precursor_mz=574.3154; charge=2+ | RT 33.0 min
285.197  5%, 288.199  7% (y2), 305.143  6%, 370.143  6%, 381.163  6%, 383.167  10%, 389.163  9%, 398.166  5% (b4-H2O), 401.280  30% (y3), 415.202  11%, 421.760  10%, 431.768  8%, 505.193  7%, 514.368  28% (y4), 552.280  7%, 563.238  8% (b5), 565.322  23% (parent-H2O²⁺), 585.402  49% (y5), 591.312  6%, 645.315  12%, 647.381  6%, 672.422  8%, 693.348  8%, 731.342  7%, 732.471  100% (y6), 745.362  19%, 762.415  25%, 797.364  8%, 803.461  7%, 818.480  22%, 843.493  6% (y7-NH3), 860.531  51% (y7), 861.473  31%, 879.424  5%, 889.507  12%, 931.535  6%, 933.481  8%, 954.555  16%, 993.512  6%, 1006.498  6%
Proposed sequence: GTEQFAILLR (high)
Mods: none
Molecular formula: C52H86N14O15
Calculated mass: 1146.6397 Da
Precursor error: -20.4 ppm
Explained intensity: 50%
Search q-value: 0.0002
Source protein: AAA+ ATPase domain-containing protein (PDIGIT_LOCUS5910, A0A9W4UD95)
Residues: 97-106

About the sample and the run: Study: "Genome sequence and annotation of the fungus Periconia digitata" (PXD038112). Organism(s): Periconia digitata. enzyme=trypsin. What were the spectra measured on? timsTOF Pro.